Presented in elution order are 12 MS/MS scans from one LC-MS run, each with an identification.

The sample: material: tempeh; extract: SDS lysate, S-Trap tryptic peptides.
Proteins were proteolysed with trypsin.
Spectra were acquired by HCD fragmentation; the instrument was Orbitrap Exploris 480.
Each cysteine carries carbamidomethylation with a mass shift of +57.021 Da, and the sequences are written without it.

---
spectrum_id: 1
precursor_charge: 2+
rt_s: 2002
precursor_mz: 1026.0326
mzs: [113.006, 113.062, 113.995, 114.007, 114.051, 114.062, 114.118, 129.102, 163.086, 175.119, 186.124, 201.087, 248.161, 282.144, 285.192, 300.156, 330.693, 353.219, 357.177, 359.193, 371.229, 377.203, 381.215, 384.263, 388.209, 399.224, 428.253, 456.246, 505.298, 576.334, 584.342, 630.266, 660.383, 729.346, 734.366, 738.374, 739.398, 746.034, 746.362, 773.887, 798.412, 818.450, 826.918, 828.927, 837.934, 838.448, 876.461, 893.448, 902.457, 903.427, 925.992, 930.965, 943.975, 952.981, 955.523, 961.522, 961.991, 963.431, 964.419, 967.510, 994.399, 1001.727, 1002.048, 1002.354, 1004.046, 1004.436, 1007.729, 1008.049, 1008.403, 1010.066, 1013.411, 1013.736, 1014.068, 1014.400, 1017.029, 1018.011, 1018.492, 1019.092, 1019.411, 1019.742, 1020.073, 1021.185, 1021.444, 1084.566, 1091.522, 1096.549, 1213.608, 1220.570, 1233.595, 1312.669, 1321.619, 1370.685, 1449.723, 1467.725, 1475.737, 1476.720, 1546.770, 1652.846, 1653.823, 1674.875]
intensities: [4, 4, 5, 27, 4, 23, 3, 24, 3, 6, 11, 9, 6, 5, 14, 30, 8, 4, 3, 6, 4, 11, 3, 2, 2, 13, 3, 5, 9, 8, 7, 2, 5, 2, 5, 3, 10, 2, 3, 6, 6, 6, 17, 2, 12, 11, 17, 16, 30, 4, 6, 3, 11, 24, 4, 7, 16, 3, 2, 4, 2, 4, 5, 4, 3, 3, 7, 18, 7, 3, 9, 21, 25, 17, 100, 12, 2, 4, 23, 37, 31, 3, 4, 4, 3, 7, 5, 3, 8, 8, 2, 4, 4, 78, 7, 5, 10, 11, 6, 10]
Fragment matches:
y2	248.161
y3	377.203
y4	505.298
y5	576.334
y6	739.398
y8	967.510
y9	1096.549
y11	1370.685
y12	1467.725
y12++	734.366
y13++	798.412
y14	1652.846
y14++	826.918
y15++	876.461
y16++	925.992
y17++	961.522
b2	201.087
b3	300.156
b4	399.224
b5	456.246
b6	584.342
b8	818.450
b9	955.523
b10	1084.566
b11	1213.608
b12	1312.669
b13	1475.737
b13++	738.374
b14	1546.770
b14++	773.887
b15	1674.875
b15++	837.934
b16++	902.457
b17++	952.981
y1-H2O	129.102
y3-H2O	359.193
y12-H2O	1449.723
b3-H2O	282.144
b4-H2O	381.215
b15-H2O++	828.927
b16-H2O++	893.448
b17-H2O++	943.975
a4	371.229
a5	428.253
prec-H2O++	1017.029
internal GK	186.124
internal VGK	285.192
internal VVGK	384.263
internal PHHEE	630.266
Peptide call: EAVVGKPHHEEVYAKETK, near certain

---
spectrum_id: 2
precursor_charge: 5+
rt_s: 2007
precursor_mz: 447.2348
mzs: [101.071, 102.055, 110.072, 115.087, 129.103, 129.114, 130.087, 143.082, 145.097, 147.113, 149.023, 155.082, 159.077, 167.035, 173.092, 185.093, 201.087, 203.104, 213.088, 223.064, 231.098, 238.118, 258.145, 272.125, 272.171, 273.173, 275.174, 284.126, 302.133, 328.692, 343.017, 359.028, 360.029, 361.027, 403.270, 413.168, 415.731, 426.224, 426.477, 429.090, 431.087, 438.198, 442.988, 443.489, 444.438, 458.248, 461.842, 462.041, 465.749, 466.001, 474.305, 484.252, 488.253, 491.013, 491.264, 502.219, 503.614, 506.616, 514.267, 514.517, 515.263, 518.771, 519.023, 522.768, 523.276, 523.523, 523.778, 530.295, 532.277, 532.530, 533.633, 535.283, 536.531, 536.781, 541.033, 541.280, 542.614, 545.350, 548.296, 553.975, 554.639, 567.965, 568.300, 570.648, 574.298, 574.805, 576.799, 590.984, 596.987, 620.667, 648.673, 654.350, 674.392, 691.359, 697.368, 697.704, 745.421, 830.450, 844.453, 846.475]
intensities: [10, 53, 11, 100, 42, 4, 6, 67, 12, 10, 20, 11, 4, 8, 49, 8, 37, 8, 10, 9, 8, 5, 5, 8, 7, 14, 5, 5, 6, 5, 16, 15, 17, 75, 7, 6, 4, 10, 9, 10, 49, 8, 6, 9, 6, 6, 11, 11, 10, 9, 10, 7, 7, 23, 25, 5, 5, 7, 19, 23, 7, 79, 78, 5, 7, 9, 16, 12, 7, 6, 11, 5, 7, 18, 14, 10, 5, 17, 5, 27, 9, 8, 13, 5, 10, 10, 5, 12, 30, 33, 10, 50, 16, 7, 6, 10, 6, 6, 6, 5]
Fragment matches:
y1	147.113
y2	275.174
y3	403.270
y4	474.305
y5	545.350
y5++	273.173
y6	674.392
y7	745.421
y8	846.475
y9++	488.253
y10++	523.778
y11++	574.298
y14+++	506.616
y15+++	530.295
y16++	830.450
y16+++	553.975
y17+++	596.987
y18+++	620.667
y19+++	654.350
y20+++	697.368
b2	143.082
b3	272.125
y1-H2O	129.103
y1-NH3	130.087
y2-NH3	258.145
y6-H2O++	328.692
y10-NH3++	515.263
a2	115.087
internal AET-H2O	284.126
internal AET	302.133
imm Q	101.071
imm E	102.055
y11++ isotope	574.805
y20+++ isotope	697.704
Peptide call: AAETAEAAKNKTAETAEAAKQK, near certain

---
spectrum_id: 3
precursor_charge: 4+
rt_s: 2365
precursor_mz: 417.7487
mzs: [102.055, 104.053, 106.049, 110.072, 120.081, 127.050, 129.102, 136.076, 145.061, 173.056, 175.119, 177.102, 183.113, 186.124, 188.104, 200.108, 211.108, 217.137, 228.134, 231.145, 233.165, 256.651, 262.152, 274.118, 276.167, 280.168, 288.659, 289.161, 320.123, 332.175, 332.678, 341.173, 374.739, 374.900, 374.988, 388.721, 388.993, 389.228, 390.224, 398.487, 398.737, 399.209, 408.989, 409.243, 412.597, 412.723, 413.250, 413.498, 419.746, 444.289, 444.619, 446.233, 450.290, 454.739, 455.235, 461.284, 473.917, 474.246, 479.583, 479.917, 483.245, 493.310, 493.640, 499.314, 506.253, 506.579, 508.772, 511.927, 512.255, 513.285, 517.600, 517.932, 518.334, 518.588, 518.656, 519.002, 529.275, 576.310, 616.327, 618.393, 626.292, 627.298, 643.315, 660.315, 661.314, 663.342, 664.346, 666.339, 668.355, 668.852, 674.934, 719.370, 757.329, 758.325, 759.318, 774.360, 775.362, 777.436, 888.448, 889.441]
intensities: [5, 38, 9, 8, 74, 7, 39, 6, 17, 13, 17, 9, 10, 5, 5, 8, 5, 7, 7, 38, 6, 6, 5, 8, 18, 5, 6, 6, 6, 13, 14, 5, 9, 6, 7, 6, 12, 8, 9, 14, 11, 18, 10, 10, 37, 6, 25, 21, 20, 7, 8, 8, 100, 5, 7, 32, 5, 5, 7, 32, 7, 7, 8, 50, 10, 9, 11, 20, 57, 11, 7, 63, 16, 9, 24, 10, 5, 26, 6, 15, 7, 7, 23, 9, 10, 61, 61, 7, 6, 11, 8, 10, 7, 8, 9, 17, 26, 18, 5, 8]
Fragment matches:
y1	175.119
y2	262.152
y3	399.209
y3++	200.108
y4++	256.651
y7++	419.746
y7+++	280.168
y9+++	374.900
y10++	618.393
y10+++	412.597
y11++	674.934
y11+++	450.290
y12+++	499.314
y12++++	374.739
y13++++	388.993
b2	173.056
b3	320.123
a2	145.061
prec-H2O++++	413.250
prec-NH3++++	413.498
imm H	110.072
imm F	120.081
y12++++ isotope	374.988
Peptide call: DGFIIRKPTKIHSR, near certain

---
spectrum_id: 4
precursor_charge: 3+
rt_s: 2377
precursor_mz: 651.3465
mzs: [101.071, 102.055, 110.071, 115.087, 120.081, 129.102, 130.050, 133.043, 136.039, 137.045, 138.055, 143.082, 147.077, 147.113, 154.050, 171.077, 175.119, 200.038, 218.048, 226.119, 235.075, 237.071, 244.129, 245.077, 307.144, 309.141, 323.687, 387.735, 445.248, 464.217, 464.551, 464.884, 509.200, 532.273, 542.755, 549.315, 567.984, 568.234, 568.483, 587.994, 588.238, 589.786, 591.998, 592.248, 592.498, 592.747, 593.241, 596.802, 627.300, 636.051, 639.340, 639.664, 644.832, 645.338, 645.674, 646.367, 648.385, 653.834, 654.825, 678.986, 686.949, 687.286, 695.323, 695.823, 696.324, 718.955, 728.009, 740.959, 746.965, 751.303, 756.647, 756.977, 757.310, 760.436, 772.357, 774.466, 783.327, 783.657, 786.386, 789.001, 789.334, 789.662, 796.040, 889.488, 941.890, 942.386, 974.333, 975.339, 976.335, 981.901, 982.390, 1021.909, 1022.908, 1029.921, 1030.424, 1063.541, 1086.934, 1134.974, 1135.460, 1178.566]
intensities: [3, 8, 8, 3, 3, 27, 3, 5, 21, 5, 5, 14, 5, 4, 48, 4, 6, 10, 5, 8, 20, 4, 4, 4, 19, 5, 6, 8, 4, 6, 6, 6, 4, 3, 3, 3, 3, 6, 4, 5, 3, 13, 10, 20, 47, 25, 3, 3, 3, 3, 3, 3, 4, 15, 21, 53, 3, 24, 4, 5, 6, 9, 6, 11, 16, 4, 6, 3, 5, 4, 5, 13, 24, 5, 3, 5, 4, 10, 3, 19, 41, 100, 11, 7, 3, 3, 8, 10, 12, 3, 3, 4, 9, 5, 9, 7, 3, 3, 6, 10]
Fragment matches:
y1	175.119
y4	549.315
y5	646.367
y5++	323.687
y6	774.466
y6++	387.735
y7	889.488
y7++	445.248
y10++	596.802
b7	760.436
b10	1063.541
b10++	532.273
b11	1178.566
b11++	589.786
b12++	653.834
b12-H2O++	644.832
a2	147.077
prec-H2O+++	645.338
prec-NH3+++	645.674
imm E	102.055
imm F	120.081
Peptide call: SSSRKTISSEDKPFNLR, very likely

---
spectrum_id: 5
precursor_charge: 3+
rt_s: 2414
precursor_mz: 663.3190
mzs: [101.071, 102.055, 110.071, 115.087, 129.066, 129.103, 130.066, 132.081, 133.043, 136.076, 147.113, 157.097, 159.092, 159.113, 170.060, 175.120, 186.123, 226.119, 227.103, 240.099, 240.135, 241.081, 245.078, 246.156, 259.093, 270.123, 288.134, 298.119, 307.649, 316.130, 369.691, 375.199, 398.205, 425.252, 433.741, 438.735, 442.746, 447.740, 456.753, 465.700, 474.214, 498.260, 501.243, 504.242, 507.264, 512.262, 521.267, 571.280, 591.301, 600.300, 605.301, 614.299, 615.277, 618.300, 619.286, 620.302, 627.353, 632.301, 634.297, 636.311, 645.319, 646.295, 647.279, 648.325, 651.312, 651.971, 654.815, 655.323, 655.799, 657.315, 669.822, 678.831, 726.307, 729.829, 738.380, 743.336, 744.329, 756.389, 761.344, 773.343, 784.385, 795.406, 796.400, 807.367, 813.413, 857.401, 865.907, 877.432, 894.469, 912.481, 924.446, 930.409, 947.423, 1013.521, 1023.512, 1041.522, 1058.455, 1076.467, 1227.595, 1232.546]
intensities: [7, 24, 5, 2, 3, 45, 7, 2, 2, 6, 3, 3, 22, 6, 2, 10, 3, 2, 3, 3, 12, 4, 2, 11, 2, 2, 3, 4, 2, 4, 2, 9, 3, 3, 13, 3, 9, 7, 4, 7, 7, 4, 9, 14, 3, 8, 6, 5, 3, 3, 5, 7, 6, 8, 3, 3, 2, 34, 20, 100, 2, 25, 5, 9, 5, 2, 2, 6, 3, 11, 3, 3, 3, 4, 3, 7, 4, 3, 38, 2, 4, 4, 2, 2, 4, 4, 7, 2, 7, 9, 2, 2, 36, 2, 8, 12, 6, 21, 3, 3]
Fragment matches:
y1	175.120
y2	246.156
y3	375.199
y4	504.242
y5	632.301
y6	761.344
y7	947.423
y7++	474.214
y8	1076.467
y10	1232.546
y12++	729.829
y13++	773.343
y15++	865.907
y16+++	620.302
b6	627.353
b7	756.389
b8	813.413
b9	912.481
b10	1041.522
b10++	521.267
b11	1227.595
b11++	614.299
b12++	678.831
b14++	807.367
y5-NH3	615.277
y5-H2O++	307.649
y6-H2O	743.336
y7-NH3++	465.700
y8-H2O	1058.455
y15-NH3++	857.401
b2-H2O	240.135
b4-H2O	425.252
b7-H2O	738.380
b7-H2O++	369.691
b8-H2O	795.406
b8-H2O++	398.205
b9-H2O	894.469
b9-H2O++	447.740
b10-H2O	1023.512
b10-H2O++	512.262
b11-H2O++	605.301
b12-H2O++	669.822
a1	102.055
a10	1013.521
prec-H2O+++	657.315
internal GV-CO	129.103
internal GV	157.097
internal KG	186.123
internal PE	227.103
internal EE-H2O	241.081
internal EE	259.093
internal EW-CO	288.134
internal EW-H2O	298.119
internal EW	316.130
imm Q	101.071
imm W	159.092
Peptide call: EKGKSPEGVEWEQEEAR, near certain

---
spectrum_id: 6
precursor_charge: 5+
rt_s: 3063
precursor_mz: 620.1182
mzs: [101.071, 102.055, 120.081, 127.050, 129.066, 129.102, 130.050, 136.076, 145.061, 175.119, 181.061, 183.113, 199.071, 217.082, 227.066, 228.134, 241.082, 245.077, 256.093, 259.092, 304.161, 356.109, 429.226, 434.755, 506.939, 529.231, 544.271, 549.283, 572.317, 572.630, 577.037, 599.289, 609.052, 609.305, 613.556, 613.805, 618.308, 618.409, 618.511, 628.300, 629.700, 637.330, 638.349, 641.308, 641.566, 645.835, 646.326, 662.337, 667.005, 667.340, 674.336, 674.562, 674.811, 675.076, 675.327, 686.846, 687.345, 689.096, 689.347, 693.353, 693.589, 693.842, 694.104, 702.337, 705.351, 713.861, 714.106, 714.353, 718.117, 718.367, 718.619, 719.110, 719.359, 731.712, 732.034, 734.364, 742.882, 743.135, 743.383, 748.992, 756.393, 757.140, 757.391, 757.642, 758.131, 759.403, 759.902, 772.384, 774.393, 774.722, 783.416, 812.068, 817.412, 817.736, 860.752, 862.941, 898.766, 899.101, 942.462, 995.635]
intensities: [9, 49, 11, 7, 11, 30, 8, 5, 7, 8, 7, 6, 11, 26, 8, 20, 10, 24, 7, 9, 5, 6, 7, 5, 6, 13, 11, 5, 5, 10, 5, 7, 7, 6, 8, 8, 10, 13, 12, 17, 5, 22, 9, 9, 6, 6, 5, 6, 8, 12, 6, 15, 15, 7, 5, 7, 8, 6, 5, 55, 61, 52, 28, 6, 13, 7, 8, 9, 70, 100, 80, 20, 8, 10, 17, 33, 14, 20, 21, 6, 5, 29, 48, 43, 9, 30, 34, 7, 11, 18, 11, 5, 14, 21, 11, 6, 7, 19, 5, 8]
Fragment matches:
y1	175.119
y4	529.231
y5	628.300
y6	756.393
y7++	429.226
y9++	544.271
y18+++	667.005
y19+++	705.351
y20+++	734.364
b2	129.066
b3	228.134
b8	783.416
b17++	862.941
a2	101.071
imm E	102.055
y18+++ isotope	667.340
Peptide call: AGVVGRQDISDVARNEGVSVTETKVGCHR, very likely

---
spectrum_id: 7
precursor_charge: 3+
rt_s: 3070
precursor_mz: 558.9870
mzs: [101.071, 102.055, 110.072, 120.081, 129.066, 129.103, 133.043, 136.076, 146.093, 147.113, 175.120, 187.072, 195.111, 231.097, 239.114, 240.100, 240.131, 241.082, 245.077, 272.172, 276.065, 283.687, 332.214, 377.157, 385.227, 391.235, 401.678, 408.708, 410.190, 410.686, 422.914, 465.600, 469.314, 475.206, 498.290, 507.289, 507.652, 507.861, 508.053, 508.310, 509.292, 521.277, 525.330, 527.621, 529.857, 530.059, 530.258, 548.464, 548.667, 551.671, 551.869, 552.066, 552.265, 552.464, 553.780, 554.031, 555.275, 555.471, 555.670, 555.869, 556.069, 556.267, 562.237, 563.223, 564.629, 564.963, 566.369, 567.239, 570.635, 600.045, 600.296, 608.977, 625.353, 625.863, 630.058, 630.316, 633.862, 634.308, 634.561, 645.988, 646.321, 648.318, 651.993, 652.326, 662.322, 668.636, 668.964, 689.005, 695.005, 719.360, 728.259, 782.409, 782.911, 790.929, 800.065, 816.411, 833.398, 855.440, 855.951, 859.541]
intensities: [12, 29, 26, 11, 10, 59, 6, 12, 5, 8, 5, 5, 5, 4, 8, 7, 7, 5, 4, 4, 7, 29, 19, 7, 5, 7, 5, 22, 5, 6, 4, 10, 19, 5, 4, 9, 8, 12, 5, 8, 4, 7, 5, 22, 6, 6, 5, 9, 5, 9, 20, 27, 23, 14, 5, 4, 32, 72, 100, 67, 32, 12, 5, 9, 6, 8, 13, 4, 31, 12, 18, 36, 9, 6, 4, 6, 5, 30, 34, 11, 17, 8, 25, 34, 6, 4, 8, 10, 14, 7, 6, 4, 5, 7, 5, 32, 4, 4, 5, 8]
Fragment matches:
y1	147.113
y6	648.318
y7	719.360
y8	816.411
y8++	408.708
b5	469.314
b6	566.369
b6++	283.687
b7++	332.214
b9	859.541
y1-H2O	129.103
y6-H2O	630.316
imm E	102.055
Peptide call: KAVAVPPPVPAAAEETK, very likely

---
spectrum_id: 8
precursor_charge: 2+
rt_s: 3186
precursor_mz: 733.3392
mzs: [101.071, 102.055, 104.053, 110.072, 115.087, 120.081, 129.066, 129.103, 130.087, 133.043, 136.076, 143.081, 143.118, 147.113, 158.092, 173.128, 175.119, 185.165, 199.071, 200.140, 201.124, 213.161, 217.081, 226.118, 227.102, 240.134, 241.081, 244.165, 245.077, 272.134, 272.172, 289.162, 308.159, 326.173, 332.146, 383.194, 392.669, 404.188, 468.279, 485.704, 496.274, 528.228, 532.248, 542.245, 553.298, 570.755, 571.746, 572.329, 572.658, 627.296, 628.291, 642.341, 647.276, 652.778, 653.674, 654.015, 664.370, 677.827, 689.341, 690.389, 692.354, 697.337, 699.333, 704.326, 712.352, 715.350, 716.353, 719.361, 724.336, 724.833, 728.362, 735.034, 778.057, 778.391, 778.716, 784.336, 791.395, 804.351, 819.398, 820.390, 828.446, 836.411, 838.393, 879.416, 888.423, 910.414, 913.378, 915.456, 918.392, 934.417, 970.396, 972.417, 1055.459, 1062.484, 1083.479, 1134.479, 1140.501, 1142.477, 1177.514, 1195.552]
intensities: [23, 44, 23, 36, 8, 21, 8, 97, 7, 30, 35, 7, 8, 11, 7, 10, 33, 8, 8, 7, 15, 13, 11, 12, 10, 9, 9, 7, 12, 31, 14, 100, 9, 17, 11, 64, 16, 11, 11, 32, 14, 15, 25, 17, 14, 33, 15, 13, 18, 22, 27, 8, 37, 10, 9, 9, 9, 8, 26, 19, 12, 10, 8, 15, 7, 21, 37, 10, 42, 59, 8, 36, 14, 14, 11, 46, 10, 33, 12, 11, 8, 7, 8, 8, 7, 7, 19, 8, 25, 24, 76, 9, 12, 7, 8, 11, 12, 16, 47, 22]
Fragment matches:
y1	175.119
y2	289.162
y3	404.188
y4	532.248
y5	647.276
y6	784.336
y6++	392.669
y7	913.378
y8	970.396
y8++	485.704
y9	1083.479
y9++	542.245
y10	1140.501
y10++	570.755
y11++	627.296
y12++	677.827
b3	326.173
b4	383.194
b5	496.274
b6	553.298
b8	819.398
b9	934.417
b10	1062.484
b11	1177.514
y1-NH3	158.092
y2-NH3	272.134
b3-H2O	308.159
a5	468.279
prec-H2O++	724.336
prec-NH3++	724.833
imm Q	101.071
imm E	102.055
imm H	110.072
Peptide call: [Gln->pyro-Glu]-QTLGLGEHDQDNR, near certain

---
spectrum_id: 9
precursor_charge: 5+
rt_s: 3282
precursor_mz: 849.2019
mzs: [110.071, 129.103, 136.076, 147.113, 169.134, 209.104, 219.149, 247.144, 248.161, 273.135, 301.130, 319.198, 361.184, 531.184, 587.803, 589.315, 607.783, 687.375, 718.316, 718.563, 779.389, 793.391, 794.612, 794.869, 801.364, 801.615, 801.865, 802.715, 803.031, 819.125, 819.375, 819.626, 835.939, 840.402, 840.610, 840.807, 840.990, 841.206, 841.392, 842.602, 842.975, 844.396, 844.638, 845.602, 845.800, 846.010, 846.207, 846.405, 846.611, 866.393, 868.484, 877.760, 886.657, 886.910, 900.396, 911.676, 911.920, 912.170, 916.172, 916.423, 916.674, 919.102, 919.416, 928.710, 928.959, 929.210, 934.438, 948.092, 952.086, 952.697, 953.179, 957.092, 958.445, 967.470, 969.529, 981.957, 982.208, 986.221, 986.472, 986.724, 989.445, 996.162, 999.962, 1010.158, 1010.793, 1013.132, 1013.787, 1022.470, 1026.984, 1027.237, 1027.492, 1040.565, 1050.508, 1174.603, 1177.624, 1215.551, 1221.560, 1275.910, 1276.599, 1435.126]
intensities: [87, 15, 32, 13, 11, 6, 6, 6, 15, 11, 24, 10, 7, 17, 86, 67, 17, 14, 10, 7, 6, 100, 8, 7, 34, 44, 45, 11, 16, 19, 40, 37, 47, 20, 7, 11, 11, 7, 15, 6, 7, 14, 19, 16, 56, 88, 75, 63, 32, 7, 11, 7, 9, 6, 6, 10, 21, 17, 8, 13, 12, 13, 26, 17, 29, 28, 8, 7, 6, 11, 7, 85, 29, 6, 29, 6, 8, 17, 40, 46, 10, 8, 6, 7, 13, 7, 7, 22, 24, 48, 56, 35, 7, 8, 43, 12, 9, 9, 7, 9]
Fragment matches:
y1	147.113
y2	248.161
y3	319.198
y8	868.484
y9	969.529
y10	1040.565
y11	1177.624
y11++	589.315
y13++	687.375
y27+++	1010.158
b2	301.130
b4	531.184
b10++	607.783
b24++	1435.126
b24+++	957.092
b25+++	989.445
b26+++	1022.470
y1-H2O	129.103
y18-H2O++	967.470
a2	273.135
prec-H2O^5	845.602
prec-NH3^5	845.800
imm H	110.071
imm Y	136.076
Peptide call: HYDDQGRKVDEYGNVERQTDEYGNPVHATSVTYVATK, very likely

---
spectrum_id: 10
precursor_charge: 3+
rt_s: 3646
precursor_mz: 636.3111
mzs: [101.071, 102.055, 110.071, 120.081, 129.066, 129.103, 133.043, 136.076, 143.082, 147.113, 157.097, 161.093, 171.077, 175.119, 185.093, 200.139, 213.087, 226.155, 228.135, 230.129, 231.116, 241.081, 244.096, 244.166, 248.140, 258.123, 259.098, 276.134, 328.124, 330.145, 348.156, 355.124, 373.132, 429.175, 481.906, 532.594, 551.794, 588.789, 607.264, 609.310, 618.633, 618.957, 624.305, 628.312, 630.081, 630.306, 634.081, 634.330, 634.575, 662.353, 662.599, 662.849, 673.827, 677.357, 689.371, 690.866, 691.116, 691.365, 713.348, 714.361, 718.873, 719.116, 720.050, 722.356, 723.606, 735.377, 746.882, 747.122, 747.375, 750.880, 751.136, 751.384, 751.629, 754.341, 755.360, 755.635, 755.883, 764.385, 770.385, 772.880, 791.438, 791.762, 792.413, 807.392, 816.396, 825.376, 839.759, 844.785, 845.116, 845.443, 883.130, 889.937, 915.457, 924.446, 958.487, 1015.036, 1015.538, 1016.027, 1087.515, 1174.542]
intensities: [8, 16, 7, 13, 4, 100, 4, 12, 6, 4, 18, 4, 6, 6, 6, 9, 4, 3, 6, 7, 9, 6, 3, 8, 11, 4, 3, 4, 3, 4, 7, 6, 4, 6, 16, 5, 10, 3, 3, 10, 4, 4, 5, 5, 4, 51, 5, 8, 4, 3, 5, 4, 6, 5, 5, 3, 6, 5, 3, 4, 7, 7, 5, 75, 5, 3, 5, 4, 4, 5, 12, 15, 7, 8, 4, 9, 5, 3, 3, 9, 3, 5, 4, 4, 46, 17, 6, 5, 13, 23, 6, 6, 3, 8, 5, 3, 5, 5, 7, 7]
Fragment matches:
y1	175.119
y10++	551.794
y11++	609.310
y12++	673.827
y13++	722.356
y14++	772.880
y15++	816.396
y16++	889.937
b2	276.134
y7-NH3	770.385
y13-H2O++	713.348
y15-H2O++	807.392
b2-H2O	258.123
a1	101.071
a2	248.140
prec-H2O+++	630.306
imm E	102.055
imm F	120.081
Peptide call: QFSTPEDMLAGTSNRPR, near certain

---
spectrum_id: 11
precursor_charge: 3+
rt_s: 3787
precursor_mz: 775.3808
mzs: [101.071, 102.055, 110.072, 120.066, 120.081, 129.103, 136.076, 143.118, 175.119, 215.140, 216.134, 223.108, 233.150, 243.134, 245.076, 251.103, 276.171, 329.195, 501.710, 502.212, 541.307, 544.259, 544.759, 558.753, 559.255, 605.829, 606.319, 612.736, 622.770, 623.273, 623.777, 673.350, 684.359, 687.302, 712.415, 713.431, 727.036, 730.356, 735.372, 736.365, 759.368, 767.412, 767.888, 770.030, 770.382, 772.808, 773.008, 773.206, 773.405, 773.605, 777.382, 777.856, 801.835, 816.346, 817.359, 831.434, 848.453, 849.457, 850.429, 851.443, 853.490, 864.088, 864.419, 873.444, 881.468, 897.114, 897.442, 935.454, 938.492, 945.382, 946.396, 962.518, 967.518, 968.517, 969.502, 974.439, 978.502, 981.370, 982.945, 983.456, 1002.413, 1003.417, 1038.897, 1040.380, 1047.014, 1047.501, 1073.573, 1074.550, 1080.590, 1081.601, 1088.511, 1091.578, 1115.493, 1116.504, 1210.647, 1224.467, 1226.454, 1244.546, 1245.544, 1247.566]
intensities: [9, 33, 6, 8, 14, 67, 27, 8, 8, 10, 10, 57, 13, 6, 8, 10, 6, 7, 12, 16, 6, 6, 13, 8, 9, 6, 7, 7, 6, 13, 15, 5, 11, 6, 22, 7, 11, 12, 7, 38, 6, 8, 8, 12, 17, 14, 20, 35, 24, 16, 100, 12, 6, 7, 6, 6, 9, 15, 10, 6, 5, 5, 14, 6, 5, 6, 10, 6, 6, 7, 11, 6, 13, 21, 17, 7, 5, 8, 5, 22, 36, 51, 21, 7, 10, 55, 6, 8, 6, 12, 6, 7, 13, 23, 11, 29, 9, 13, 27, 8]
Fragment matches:
y1	120.066
y2	233.150
y8	967.518
y9	1080.590
b7	687.302
b8	816.346
b9	945.382
b10	1002.413
b10++	501.710
b11	1115.493
b12	1244.546
b12++	622.770
y1-H2O	102.055
y2-H2O	215.140
imm F	120.081
Peptide call: SGGERAEEEGIEIDESKFKIT, very likely

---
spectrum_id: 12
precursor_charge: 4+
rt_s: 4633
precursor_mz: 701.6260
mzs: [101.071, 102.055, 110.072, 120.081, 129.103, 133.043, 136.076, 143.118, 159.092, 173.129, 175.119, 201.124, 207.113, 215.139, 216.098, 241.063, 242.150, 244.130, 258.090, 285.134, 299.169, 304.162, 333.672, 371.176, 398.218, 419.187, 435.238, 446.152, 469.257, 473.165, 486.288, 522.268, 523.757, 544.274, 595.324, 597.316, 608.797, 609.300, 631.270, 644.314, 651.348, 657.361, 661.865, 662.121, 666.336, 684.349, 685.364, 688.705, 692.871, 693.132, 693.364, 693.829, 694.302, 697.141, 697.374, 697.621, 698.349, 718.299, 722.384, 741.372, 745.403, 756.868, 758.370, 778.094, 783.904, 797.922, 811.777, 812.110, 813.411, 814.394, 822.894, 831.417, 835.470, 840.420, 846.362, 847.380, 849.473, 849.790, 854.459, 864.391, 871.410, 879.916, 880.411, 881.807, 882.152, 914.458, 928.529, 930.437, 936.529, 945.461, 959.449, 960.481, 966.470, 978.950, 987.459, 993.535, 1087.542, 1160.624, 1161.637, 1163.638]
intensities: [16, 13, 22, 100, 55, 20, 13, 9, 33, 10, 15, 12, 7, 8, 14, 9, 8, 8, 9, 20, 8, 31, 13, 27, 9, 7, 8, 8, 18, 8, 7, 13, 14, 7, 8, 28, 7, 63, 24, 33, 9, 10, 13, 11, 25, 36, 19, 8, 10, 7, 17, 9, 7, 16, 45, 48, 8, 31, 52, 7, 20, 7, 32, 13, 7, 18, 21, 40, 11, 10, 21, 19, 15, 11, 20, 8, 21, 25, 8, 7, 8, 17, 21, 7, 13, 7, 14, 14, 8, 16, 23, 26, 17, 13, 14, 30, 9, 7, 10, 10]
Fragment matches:
y1	175.119
y3	435.238
y4	522.268
y5	609.300
y6	722.384
y7	835.470
y9	993.535
y11	1163.638
y21+++	778.094
y22+++	811.777
y23+++	849.473
b2	258.090
b3	371.176
a1	133.043
prec-NH3++++	697.374
imm Q	101.071
imm E	102.055
imm Y	136.076
prec-NH3++++ isotope	697.621
y22+++ isotope	812.110
Peptide call: CPLTVVQSRNELDKGIGTIISSPYR, near certain
Likely co-fragmented peptide: HFLAQSFNTNEDIAEKLQSPDDER, 4+, precursor 701.83. Ions: b2 285.134, y2 304.162, b3 398.218, y3 419.187, b4 469.257, b5 597.316, y5 631.270, b6 684.349, y6 718.299, b7 831.417, y7 846.362, b8 945.461, y8 959.449, y9 1087.542